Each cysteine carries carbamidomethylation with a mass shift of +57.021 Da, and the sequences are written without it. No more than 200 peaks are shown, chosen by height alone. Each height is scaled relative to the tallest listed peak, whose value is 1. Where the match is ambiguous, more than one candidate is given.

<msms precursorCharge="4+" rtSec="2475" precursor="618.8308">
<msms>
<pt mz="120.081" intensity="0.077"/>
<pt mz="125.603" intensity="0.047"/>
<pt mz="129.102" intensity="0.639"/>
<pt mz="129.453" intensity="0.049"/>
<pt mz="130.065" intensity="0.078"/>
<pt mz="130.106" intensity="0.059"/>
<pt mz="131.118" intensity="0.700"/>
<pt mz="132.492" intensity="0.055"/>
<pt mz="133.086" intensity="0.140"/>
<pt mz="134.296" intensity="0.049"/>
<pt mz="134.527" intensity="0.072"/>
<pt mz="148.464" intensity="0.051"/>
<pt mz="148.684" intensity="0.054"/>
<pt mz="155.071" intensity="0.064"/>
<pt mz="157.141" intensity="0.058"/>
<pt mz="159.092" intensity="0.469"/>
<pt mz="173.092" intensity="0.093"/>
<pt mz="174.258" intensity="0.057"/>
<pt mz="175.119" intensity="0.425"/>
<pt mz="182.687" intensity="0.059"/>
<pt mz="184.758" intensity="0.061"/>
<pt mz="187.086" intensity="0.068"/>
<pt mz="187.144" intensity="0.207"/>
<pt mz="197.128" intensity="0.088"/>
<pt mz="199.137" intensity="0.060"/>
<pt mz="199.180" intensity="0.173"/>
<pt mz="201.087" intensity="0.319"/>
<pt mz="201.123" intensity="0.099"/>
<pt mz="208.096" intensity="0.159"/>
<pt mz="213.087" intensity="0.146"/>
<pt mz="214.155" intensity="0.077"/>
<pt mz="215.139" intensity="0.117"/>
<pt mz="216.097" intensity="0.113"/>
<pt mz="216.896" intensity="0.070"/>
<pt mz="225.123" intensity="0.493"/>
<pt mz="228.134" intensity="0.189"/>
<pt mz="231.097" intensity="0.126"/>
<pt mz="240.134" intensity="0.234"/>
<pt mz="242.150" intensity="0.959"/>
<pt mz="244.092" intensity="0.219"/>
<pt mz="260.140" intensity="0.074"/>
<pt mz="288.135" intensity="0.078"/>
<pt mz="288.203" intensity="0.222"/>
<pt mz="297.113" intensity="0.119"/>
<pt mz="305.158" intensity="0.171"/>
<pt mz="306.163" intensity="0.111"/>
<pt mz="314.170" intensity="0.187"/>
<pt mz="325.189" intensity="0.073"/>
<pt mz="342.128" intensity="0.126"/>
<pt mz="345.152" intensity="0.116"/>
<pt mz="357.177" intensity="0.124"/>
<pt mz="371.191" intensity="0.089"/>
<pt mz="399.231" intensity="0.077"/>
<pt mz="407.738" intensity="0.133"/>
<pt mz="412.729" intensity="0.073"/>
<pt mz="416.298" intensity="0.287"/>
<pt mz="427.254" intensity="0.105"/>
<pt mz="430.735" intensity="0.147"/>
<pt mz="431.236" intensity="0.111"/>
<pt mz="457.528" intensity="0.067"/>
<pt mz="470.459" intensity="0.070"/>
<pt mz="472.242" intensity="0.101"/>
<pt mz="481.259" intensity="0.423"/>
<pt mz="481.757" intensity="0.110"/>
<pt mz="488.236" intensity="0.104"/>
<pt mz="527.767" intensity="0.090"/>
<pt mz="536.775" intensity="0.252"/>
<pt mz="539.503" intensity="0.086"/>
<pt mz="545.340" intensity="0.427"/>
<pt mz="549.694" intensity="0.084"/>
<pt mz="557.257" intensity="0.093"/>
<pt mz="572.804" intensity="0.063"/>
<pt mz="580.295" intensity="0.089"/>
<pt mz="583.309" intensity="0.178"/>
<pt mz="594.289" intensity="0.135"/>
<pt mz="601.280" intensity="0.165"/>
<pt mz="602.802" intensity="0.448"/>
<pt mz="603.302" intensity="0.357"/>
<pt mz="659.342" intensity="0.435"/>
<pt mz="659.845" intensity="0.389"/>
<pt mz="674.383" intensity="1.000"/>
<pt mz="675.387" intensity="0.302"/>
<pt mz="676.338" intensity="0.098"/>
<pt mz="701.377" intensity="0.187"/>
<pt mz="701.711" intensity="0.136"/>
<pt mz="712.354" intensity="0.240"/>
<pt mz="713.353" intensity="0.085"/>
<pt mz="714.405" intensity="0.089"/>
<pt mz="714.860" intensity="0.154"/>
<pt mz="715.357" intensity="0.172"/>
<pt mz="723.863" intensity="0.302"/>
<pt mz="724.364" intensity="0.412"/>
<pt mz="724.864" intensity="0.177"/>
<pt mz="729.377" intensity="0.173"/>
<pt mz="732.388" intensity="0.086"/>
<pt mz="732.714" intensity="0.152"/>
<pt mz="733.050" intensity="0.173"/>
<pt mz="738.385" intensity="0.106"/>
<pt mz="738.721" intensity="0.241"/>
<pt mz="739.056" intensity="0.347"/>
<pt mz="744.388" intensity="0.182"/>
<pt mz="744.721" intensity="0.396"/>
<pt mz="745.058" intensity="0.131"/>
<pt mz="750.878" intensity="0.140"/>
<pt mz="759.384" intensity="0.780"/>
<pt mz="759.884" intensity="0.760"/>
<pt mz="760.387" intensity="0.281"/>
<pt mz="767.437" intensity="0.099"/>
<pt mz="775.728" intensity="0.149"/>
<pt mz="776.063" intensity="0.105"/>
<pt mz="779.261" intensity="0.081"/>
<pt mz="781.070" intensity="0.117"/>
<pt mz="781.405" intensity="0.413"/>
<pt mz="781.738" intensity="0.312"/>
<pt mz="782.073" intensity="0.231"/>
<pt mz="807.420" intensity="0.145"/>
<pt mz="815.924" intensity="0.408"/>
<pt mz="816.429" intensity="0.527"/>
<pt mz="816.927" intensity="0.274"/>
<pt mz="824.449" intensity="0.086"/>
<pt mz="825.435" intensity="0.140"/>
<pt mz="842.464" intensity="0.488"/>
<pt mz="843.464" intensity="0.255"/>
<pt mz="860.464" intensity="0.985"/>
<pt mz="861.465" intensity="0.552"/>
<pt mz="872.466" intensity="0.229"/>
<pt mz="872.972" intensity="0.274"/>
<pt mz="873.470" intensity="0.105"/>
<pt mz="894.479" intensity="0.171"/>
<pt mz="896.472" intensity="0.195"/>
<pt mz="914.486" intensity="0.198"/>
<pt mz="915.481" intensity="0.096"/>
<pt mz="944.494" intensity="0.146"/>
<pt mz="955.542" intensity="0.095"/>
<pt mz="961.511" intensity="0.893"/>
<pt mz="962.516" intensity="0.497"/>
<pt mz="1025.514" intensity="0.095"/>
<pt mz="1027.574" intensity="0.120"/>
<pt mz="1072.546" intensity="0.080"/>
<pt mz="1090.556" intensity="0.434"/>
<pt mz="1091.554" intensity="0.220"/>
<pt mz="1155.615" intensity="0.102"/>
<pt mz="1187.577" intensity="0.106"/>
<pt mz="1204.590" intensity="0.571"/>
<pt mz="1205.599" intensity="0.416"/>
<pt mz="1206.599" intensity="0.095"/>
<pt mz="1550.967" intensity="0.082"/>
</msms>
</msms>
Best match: LQETEKIIAELNETWEEKLR [99%]
Mods: none | Monoisotopic mass: 2471.2908 Da | Error: +1.3 ppm | Observed mass: 2471.294 Da
Fragment matches: 159.092 immonium W, 173.092 int AE-CO, 175.119 y1, 201.087 int AE, 213.087 int ET-H2O, 214.155 a2, 216.097 int NE-CO, 225.123 b2-NH3, 228.134 int LN, 231.097 int ET, 242.150 b2, 244.092 int NE, 260.140 int TW-CO, 288.135 int TW, 288.203 y2, 314.170 int IAE, 357.177 int ELN, 371.191 b3, 412.729 b7-H2O++, 416.298 y3, 427.254 int IIAE, 430.735 y6++, 431.236 y6++ isotope, 472.242 b4, 481.259 y7++, 481.757 y7++ isotope, 488.236 int ETEK, 536.775 y8-H2O++, 545.340 y4, 594.289 y9-NH3++, 601.280 b5, 602.802 y9++, 603.302 y9++ isotope, 659.342 y10++, 659.845 y10++ isotope, 674.383 y5, 675.387 y5 isotope, 701.377 y17+++, 701.711 y17+++ isotope, 712.354 b6-NH3, 713.353 b6-NH3 isotope, 714.860 y11-H2O++, 715.357 y11-NH3++, 723.863 y11++, 724.364 y11++ isotope, 724.864 y11++ 2nd isotope, 729.377 b6, 744.388 y18+++, 744.721 y18+++ isotope, 745.058 y18+++ 2nd isotope, 750.878 y12-NH3++, 759.384 y12++, 759.884 y12++ isotope, 760.387 y12++ 2nd isotope, 807.420 y13-NH3++, 815.924 y13++, 816.429 y13++ isotope, 816.927 y13++ 2nd isotope, 824.449 b7-H2O, 825.435 b7-NH3, 842.464 b7, 843.464 b7 isotope, 860.464 y6, 861.465 y6 isotope, 872.466 y14++, 872.972 y14++ isotope, 873.470 y14++ 2nd isotope, 944.494 y7-NH3, 955.542 b8, 961.511 y7, 962.516 y7 isotope, 1072.546 y8-H2O, 1090.556 y8, 1091.554 y8 isotope, 1155.615 b10, 1187.577 y9-NH3, 1204.590 y9, 1205.599 y9 isotope, 1206.599 y9 2nd isotope

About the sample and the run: Peptides were produced with trypsin as the protease. The instrument was Orbitrap Fusion.